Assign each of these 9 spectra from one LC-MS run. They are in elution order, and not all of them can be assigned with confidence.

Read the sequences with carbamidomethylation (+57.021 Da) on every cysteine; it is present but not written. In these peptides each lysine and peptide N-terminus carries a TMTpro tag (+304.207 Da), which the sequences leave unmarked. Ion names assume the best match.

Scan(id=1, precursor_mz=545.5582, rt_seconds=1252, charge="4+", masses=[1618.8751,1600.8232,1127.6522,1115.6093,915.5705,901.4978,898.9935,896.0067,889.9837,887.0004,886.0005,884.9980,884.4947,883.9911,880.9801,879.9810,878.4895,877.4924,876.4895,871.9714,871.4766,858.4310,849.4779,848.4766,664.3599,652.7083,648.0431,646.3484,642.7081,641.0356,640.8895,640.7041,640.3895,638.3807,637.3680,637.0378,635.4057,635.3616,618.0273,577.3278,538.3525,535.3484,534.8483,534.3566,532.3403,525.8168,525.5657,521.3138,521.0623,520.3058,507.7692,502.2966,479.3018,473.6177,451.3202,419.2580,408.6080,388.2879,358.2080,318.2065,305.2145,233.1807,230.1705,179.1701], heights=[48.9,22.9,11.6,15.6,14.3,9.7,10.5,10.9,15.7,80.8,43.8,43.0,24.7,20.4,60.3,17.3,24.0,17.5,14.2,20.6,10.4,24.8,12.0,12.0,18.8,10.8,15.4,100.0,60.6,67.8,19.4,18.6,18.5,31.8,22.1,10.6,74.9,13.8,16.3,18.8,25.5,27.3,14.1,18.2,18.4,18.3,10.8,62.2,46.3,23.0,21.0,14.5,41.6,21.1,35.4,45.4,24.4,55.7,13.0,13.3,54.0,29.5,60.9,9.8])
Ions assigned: 451.3202 (y1 +K), 538.3525 (y2 +S), 635.4057 (y3 +P), 318.2065 (y3++), 534.3566 (y4++ +K), 408.6080 (y5+++ +R), 479.3018 (y7+++ +PD), 880.9801 (y10++ +TGS(ph)), 419.2580 (b1 +N), 520.3058 (b2 +T), 577.3278 (b3 +G), 871.9714 (y10-H2O++), 502.2966 (b2-H2O), 646.3484 (b4-H3PO4), 858.4310 (b6-H3PO4), 507.7692 (b7-H3PO4++), 521.0623 (precursor-H3PO4++++), 305.2145 (intact tag), 521.3138 (precursor-H3PO4++++ M+1)
ID: NTGS(ph)PDRKPSK (99%)

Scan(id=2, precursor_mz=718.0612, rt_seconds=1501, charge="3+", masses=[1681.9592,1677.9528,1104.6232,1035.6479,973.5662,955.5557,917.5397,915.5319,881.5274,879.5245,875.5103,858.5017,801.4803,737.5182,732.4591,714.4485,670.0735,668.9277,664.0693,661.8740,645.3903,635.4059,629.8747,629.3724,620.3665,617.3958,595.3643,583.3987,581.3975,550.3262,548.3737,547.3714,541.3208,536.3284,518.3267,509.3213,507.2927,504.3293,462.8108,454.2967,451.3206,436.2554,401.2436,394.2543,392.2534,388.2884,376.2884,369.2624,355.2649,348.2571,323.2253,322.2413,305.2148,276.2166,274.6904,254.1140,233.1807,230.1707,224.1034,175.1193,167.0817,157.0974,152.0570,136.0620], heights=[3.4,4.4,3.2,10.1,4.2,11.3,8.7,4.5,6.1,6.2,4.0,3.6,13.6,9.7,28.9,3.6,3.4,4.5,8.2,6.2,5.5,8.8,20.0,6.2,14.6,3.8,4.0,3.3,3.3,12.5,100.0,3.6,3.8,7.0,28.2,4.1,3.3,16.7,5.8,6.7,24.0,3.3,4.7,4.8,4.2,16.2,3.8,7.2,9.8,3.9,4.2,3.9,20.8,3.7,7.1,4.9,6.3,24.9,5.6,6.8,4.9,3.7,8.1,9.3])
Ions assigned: 451.3206 (y1 +K), 548.3737 (y2 +P), 274.6904 (y2++), 635.4059 (y3 +S), 732.4591 (y4 +P), 737.5182 (b1 +K), 369.2624 (b1++), 550.3262 (b4++ +M(ox)SQ), 617.3958 (y3-H2O), 714.4485 (y4-H2O), 801.4803 (y5-H3PO4), 401.2436 (y5-H3PO4++), 858.5017 (y6-H3PO4), 955.5557 (y7-H3PO4), 1035.6479 (b4-CH4SO), 541.3208 (b4-H2O++), 661.8740 (b7-H3PO4++), 305.2148 (intact tag)
ID: KM(ox)SQPGS(ph)PSPK (98%)

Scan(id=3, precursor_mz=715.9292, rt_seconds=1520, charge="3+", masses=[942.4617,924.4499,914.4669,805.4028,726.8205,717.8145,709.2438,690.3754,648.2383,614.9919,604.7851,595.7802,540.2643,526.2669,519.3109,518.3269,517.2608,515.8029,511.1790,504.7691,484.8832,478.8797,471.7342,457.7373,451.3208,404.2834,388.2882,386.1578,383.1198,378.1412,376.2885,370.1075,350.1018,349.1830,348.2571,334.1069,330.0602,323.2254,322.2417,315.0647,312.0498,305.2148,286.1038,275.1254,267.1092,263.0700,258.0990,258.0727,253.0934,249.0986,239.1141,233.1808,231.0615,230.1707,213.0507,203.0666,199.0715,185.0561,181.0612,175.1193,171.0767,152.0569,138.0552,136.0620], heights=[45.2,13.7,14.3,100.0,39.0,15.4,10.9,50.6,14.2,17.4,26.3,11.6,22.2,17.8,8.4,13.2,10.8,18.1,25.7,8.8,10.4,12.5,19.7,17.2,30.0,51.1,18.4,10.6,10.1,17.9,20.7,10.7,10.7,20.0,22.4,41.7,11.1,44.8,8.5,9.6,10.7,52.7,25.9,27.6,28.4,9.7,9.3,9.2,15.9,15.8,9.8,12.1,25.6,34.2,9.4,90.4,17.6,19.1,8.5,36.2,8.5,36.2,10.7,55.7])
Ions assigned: 404.2834 (b1 +V), 518.3269 (b2 +N), 690.3754 (b4 +GD), 805.4028 (b5 +D), 942.4617 (b6 +H), 471.7342 (b6++), 540.2643 (b7++ +H), 604.7851 (b8++ +E), 726.8205 (b10++ +ED), 203.0666 (y2-H3PO4), 334.1069 (y3-H3PO4), 924.4499 (b6-H2O), 595.7802 (b8-H2O++), 717.8145 (b10-H2O++), 376.2885 (a1), 914.4669 (a6), 511.1790 (int. HEED), 305.2148 (intact tag)
ID: VNGDDHHEEDM(ox)DMS(ph)D (60%); alternatively VNGDDHHEEDMDM(ox)S(ph)D (40%)

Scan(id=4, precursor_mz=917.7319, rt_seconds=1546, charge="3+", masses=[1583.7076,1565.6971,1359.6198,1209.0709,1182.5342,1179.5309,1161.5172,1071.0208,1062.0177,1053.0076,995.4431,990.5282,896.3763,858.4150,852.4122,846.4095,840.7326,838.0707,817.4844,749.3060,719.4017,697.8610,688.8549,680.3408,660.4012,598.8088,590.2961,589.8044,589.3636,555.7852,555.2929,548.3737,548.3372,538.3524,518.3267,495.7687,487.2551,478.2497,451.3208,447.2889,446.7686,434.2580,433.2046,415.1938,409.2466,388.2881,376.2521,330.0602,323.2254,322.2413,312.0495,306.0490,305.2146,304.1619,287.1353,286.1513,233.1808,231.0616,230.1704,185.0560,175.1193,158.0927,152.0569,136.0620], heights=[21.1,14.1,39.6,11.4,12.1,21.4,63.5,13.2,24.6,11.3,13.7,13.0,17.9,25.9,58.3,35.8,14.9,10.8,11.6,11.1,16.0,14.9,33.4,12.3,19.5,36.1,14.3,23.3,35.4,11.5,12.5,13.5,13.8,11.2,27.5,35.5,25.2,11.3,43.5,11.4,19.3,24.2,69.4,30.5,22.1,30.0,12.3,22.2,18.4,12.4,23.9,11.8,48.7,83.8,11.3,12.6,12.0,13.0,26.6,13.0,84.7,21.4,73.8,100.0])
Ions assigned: 175.1193 (y1 +R), 304.1619 (y2 +E), 433.2046 (y3 +E), 749.3060 (y6 +NSD), 896.3763 (y7 +F), 995.4431 (y8 +V), 434.2580 (b1 +E), 719.4017 (b3 +RE), 990.5282 (b5 +RD), 495.7687 (b5++), 158.0927 (y1-NH3), 286.1513 (y2-H2O), 287.1353 (y2-NH3), 415.1938 (y3-H2O), 1161.5172 (y10-H3PO4), 1359.6198 (y12-H3PO4), 487.2551 (b5-NH3++), 555.2929 (b6-H2O++), 555.7852 (b6-NH3++), 598.8088 (b7-H3PO4++), 697.8610 (b9-H3PO4++), 305.2146 (intact tag)
ID: ERERDHS(ph)PTPS(ph)VFNSDEER (75%); alternatively ERERDHS(ph)PT(ph)PSVFNSDEER (20%)

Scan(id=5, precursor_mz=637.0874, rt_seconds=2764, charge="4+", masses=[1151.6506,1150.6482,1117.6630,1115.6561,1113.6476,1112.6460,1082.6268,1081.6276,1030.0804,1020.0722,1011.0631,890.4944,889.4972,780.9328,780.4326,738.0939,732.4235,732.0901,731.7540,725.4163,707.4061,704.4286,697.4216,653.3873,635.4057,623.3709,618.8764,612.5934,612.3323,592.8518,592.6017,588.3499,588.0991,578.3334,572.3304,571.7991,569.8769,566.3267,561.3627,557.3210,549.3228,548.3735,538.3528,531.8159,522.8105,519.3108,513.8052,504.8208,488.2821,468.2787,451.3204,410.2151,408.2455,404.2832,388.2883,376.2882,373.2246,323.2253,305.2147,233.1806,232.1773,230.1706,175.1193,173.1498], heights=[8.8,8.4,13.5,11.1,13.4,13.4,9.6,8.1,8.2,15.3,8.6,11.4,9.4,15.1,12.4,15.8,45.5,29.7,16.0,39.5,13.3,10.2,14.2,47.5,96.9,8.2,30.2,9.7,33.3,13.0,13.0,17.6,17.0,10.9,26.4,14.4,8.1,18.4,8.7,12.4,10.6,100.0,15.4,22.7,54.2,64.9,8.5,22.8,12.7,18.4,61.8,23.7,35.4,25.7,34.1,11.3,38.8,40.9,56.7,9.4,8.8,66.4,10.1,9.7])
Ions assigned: 451.3204 (y1 +K), 538.3528 (y2 +S), 635.4057 (y3 +P), 571.7991 (y7++), 404.2832 (b1 +V), 519.3108 (b2 +D), 504.8208 (b4++ +GK), 561.3627 (b5++ +L), 618.8764 (b6++ +D), 704.4286 (y4-H3PO4), 522.8105 (y7-H3PO4++), 653.3873 (b7-H3PO4++), 376.2882 (a1), 612.5934 (precursor-H3PO4++++), 305.2147 (intact tag)
ID: VDGKLDS(ph)PSRS(ph)PSK (90%); alternatively VDGKLDS(ph)PS(ph)RSPSK (10%)

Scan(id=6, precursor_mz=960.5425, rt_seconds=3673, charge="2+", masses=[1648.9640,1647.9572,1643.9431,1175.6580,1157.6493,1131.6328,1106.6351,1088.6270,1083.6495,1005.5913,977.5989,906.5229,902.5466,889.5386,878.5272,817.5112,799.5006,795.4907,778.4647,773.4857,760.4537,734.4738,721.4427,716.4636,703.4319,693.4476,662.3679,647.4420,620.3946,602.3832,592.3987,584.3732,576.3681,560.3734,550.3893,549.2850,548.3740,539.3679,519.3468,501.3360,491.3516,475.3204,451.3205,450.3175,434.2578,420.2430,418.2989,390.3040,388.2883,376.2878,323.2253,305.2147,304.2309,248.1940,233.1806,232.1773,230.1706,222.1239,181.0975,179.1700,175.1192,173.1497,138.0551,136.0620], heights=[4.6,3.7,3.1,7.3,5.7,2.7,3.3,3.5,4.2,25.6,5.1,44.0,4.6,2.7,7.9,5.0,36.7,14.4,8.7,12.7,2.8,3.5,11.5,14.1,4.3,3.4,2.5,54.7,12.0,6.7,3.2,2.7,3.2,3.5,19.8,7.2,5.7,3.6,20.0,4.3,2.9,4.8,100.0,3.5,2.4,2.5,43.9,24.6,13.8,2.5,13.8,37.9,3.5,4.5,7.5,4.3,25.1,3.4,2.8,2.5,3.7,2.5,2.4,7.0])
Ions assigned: 451.3205 (y1 +K), 550.3893 (y2 +V), 647.4420 (y3 +P), 418.2989 (b1 +L), 519.3468 (b2 +T), 620.3946 (b3 +T), 721.4427 (b4 +T), 778.4647 (b5 +G), 906.5229 (b6 +Q), 1005.5913 (b7 +V), 1106.6351 (b8 +T), 716.4636 (y4-H3PO4), 817.5112 (y5-H3PO4), 501.3360 (b2-H2O), 602.3832 (b3-H2O), 703.4319 (b4-H2O), 760.4537 (b5-H2O), 1088.6270 (b8-H2O), 1175.6580 (b9-H3PO4), 390.3040 (a1), 491.3516 (a2), 592.3987 (a3), 693.4476 (a4), 878.5272 (a6), 977.5989 (a7), 305.2147 (intact tag)
ID: LTTTGQVTS(ph)PVK (95%)

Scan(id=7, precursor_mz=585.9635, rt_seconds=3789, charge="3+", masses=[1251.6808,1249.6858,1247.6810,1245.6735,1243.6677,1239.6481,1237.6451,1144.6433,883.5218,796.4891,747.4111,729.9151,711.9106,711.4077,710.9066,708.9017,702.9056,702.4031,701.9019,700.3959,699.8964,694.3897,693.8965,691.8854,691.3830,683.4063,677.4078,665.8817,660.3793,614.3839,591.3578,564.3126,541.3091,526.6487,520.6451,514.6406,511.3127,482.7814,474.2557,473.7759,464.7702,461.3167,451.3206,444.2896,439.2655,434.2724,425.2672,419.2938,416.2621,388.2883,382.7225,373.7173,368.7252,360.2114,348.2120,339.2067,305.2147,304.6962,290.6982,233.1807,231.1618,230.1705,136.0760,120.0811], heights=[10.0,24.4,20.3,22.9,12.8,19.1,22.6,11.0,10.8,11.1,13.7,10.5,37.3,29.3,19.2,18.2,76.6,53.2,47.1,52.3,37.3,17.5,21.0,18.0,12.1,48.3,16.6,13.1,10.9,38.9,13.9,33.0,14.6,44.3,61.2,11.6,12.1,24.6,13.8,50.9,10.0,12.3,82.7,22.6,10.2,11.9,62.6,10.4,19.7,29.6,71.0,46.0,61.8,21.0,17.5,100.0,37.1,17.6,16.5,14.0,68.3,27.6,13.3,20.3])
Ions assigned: 451.3206 (y1 +K), 614.3839 (y2 +Y), 461.3167 (b1 +R), 231.1618 (b1++), 304.6962 (b2++ +F), 683.4063 (y3-H3PO4), 796.4891 (y4-H3PO4), 883.5218 (y5-H3PO4), 591.3578 (b2-NH3), 677.4078 (b3-H3PO4), 339.2067 (b3-H3PO4++), 382.7225 (b4-H3PO4++), 439.2655 (b5-H3PO4++), 120.0811 (imm F), 136.0760 (imm Y), 305.2147 (intact tag)
ID: RFS(ph)SLS(ph)YK (95%)

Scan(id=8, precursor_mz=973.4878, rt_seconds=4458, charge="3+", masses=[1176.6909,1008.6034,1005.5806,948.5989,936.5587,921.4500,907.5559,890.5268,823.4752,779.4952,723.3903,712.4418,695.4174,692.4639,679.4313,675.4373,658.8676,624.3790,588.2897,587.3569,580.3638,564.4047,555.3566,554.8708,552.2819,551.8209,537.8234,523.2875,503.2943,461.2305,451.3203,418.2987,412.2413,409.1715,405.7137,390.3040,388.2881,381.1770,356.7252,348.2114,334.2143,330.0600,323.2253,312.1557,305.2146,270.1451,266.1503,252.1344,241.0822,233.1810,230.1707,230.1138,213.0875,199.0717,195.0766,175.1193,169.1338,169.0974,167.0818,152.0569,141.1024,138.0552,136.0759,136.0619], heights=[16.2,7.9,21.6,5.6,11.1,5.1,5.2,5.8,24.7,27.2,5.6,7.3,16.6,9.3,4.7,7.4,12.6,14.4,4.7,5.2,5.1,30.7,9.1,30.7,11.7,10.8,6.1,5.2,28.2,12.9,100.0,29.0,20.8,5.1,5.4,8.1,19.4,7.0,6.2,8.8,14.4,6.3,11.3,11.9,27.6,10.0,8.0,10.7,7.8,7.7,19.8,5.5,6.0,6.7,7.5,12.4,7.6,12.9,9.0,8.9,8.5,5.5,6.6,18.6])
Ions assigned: 451.3203 (y1 +K), 564.4047 (y2 +L), 692.4639 (y3 +Q), 779.4952 (y4 +S), 907.5559 (y5 +Q), 1008.6034 (y6 +T), 1176.6909 (y8 +PA), 418.2987 (b1 +L), 555.3566 (b2 +H), 921.4500 (b5 +S(ph)AQ), 461.2305 (b5++), 675.4373 (y3-NH3), 890.5268 (y5-NH3), 624.3790 (b3-H3PO4), 695.4174 (b4-H3PO4), 348.2114 (b4-H3PO4++), 823.4752 (b5-H3PO4), 412.2413 (b5-H3PO4++), 936.5587 (b6-H3PO4), 552.2819 (b7-H3PO4++), 390.3040 (a1), 141.1024 (int. PA-CO), 169.0974 (int. PA), 230.1138 (int. TQ), 252.1344 (int. TPA-H2O), 270.1451 (int. TPA), 312.1557 (int. PVD), 305.2146 (intact tag)
ID: LHS(ph)AQLS(ph)PVDETPATQSQLK (98%)

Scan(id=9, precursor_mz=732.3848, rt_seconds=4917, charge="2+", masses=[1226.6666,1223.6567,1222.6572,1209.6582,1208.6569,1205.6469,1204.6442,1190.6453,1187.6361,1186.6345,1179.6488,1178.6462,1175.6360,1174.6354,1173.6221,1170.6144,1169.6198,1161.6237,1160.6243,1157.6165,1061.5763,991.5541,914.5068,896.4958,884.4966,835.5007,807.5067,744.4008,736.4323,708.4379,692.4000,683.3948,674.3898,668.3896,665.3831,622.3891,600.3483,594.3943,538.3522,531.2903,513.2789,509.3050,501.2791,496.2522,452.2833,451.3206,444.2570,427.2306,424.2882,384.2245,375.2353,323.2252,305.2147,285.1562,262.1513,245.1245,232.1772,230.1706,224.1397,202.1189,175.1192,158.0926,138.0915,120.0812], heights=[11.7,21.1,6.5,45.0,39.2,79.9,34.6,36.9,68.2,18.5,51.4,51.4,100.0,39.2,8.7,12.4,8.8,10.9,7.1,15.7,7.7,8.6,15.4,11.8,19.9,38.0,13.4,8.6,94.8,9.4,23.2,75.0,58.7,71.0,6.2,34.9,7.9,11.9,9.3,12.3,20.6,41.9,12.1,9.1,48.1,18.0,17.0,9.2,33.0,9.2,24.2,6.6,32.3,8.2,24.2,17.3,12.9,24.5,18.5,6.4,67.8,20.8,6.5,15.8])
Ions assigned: 175.1192 (y1 +R), 262.1513 (y2 +S), 375.2353 (y3 +I), 452.2833 (b1 +F), 509.3050 (b2 +G), 622.3891 (b3 +L), 736.4323 (b4 +N), 835.5007 (b5 +V), 158.0926 (y1-NH3), 245.1245 (y2-NH3), 444.2570 (y4-H3PO4), 531.2903 (y5-H3PO4), 744.4008 (y7-H3PO4), 914.5068 (y9-H3PO4), 991.5541 (b7-H3PO4), 424.2882 (a1), 594.3943 (a3), 708.4379 (a4), 807.5067 (a5), 683.3948 (precursor-H3PO4++), 285.1562 (int. GLN), 384.2245 (int. GLNV), 120.0812 (imm F), 305.2147 (intact tag)
ID: FGLNVSS(ph)ISR (95%)

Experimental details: Sample from Mus musculus. The study looks for mechanisms of therapeutic escape in CRLF2-rearranged Ph-like acute lymphoblastic leukemia patient-derived xenografts treated in vivo with the JAK inhibitor ruxolitinib. Leukemia cells harvested at five treatment timepoints from two xenograft models were combined in one TMT16 phosphoproteomics pool. The pool was fractionated, and each run is one fraction. The peptides result from digestion with trypsin. Precursors were fragmented using HCD; instrument: Q Exactive HF.